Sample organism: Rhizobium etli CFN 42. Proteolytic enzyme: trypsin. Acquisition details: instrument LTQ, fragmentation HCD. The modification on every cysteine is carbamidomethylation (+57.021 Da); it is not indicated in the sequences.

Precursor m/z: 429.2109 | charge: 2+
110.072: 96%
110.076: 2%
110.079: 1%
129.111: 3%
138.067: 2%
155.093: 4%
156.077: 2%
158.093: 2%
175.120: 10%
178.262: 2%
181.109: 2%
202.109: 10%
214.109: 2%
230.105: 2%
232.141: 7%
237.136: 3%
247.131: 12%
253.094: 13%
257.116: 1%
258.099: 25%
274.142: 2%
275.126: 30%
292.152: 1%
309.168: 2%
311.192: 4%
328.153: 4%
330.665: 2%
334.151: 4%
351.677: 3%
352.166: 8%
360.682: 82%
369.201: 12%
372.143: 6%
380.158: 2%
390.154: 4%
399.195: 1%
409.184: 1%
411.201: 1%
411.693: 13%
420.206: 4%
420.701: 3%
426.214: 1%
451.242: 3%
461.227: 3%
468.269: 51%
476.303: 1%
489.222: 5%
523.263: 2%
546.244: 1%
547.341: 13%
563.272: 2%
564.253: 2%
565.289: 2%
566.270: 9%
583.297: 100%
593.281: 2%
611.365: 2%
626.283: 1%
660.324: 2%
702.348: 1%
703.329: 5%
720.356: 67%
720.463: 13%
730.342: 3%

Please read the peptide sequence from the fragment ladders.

Precursor m/z 429.2109 at 2+ works out to 856.407 Da neutral mass.

y ladder (C-terminus first), start = water + proton (19.018):
y1 175.120: +156.102 = R
y2 232.141: +57.021 = G
y3 369.201: +137.060 = H
y4 468.269: +99.068 = V
y5 583.297: +115.028 = D
y6 720.356: +137.059 = H
What remains between the final y ion and the whole peptide (MH+)? 137.06 = H

Beginning at a proton (1.007), read the b ions from the N-terminus:
b2 275.126: +274.119 = possibly H + H
b3 390.154: +115.028 = D
b4 489.222: +99.068 = V
b5 626.283: +137.061 = H
Subtracting water and the last b ion from MH+: 213.12 = a gap that may be G + R, or N + V (this step gives no order)

Peptide: HHDVHGR | calculated mass: 856.405 Da.

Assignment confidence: 0.99
Peak identities: 110.072 = imm. H | 158.093 = y1-NH3 | 175.120 = y1 | 232.141 = y2 | 237.136 = int(VH) | 247.131 = a2 | 253.094 = int(HD) | 257.116 = b2-H2O | 275.126 = b2 | 292.152 = y5²⁺ | 351.677 = y6-H2O²⁺ | 352.166 = int(HDV) | 360.682 = y6²⁺ | 369.201 = y3 | 372.143 = b3-H2O | 390.154 = b3 | 409.184 = int(DVHG) | 420.206 = parent-H2O²⁺ | 420.701 = parent-NH3²⁺ | 451.242 = y4-NH3 | 461.227 = a4 | 468.269 = y4 | 489.222 = b4 | 565.289 = y5-H2O | 566.270 = y5-NH3 | 583.297 = y5 | 626.283 = b5 | 702.348 = y6-H2O | 703.329 = y6-NH3 | 720.356 = y6